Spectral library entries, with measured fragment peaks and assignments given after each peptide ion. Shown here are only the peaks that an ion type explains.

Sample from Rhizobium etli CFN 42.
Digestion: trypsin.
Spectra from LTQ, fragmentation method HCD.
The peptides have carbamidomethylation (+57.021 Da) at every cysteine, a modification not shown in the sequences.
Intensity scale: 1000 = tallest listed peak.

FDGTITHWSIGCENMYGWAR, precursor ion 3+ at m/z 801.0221
110.072 : 304 = immonium H
120.081 : 858 = immonium F
136.076 : 178 = immonium Y
159.092 : 373 = immonium W
175.119 : 503 = y1
235.108 : 270 = a2
246.157 : 172 = y2
263.103 : 354 = b2
489.258 : 761 = y4
652.321 : 1000 = y5
783.359 : 395 = y6
897.405 : 603 = y7
1026.447 : 359 = y8
1045.475 : 300 = b9
1069.982 : 199 = y18^2
1140.549 : 148 = b10-18
1186.477 : 160 = y9
1215.576 : 151 = b11
1243.501 : 605 = y10
1443.614 : 225 = y12
Reliability: 99%

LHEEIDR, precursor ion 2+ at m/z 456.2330
110.072 : 334 = immonium H
158.093 : 108 = y1-17
175.119 : 457 = y1
223.156 : 139 = a2
251.151 : 490 = b2
380.194 : 88 = b3
399.691 : 1000 = y6^2
403.230 : 90 = y3
532.273 : 233 = y4
643.306 : 115 = y5-18
661.316 : 863 = y5
798.375 : 73 = y6
Reliability: 99%

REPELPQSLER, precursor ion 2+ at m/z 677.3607
157.109 : 161 = y1-18
175.120 : 743 = y1
226.120 : 85 = internal-PQ
227.103 : 73 = internal-EP
269.125 : 162 = b2-17
286.152 : 347 = b2
304.163 : 63 = y2
329.183 : 64 = internal-QSL
417.246 : 96 = y3
469.242 : 83 = b8^2
512.248 : 222 = b4
597.336 : 61 = a5
625.332 : 368 = b5
668.357 : 135 = prec-18^2
668.849 : 1000 = prec-17^2
712.364 : 86 = y6-17
729.391 : 222 = y6
842.471 : 260 = y7
850.443 : 125 = b7
919.462 : 76 = b8-18
937.472 : 100 = b8
1022.572 : 65 = a9
1050.559 : 145 = b9
1068.571 : 856 = y9
1151.611 : 92 = a10
1179.600 : 444 = b10
1197.613 : 368 = y10
Reliability: 99%

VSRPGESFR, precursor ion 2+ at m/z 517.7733
112.087 : 62 = immonium R-17
120.081 : 70 = immonium F
158.093 : 84 = y1-17
159.113 : 45 = a2
175.119 : 380 = y1
187.108 : 67 = b2
305.161 : 41 = y2-17
315.215 : 43 = a3
326.184 : 54 = b3-17
343.210 : 378 = b3
346.672 : 102 = y6^2
409.221 : 231 = y3
416.210 : 79 = y7-17^2
424.723 : 43 = y7^2
468.240 : 50 = y8^2
508.769 : 412 = prec-18^2
595.284 : 45 = y5
598.332 : 40 = a6
626.327 : 232 = b6
692.338 : 1000 = y6
695.349 : 43 = b7-18
713.359 : 139 = b7
831.413 : 99 = y7-17
832.432 : 201 = a8
860.429 : 223 = b8
918.445 : 265 = y8-17
Reliability: 99%

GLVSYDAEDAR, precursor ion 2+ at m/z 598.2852
136.076 : 85 = immonium Y
143.118 : 368 = a2
159.113 : 52 = internal-VS-28
171.113 : 264 = b2
175.119 : 168 = y1
187.108 : 105 = internal-VS
246.157 : 280 = y2
270.182 : 110 = b3
339.203 : 49 = b4-18
357.213 : 39 = b4
361.182 : 55 = y3
490.226 : 49 = y4
502.271 : 51 = b5-18
561.264 : 239 = y5
676.291 : 346 = y6
839.355 : 345 = y7
908.373 : 44 = y8-18
926.387 : 1000 = y8
1025.456 : 217 = y9
Reliability: 99%